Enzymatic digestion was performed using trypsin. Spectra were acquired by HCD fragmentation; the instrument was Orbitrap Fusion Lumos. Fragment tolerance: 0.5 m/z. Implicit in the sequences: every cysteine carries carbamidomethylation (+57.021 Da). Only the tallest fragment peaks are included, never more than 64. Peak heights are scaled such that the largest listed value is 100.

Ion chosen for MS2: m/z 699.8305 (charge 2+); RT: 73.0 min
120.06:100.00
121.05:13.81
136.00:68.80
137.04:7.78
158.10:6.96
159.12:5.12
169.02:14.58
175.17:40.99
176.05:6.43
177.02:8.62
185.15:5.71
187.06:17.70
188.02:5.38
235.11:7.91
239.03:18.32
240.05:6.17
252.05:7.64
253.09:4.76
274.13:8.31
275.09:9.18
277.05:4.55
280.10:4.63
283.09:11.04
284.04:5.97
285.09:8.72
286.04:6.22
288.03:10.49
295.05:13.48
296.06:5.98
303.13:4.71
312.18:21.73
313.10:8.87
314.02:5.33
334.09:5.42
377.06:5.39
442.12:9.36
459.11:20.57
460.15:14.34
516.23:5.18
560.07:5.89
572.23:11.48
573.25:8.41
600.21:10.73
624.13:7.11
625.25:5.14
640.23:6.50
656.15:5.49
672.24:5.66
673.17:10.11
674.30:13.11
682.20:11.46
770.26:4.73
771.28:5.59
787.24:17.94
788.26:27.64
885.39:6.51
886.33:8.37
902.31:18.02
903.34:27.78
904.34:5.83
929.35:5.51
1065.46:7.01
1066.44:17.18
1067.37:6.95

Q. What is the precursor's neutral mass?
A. Evaluating 2 × (m/z − 1.00728) gives 1397.646 Da.

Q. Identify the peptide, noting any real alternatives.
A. EGFYDNTLFHR
Confidence: 99%
Other contenders: none found

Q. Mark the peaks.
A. 120.06 F immonium | 136.00 Y immonium | 158.10 y1-NH3 | 169.02 b2-H2O | 175.17 y1 | 187.06 b2 | 295.05 y2-NH3 | 312.18 y2 | 334.09 b3 | 442.12 y3-NH3 | 459.11 y3 | 572.23 y4 | 656.15 y5-NH3 | 673.17 y5 | 770.26 y6-NH3 | 787.24 y6 | 885.39 y7-NH3 | 902.31 y7 | 1065.46 y8

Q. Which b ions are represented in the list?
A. b2 and b3.

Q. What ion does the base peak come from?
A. The peak at m/z 120.06 comes from F immonium, that is, the immonium ion of phenylalanine.

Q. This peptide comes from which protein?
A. Peptidyl-prolyl cis-trans isomerase (VC_1849, Q9KQZ8, Vibrio cholerae), residues 33 to 43.

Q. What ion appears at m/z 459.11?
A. Ion y3 is the peak at m/z 459.11: the last 3 residues (FHR), charge 1+.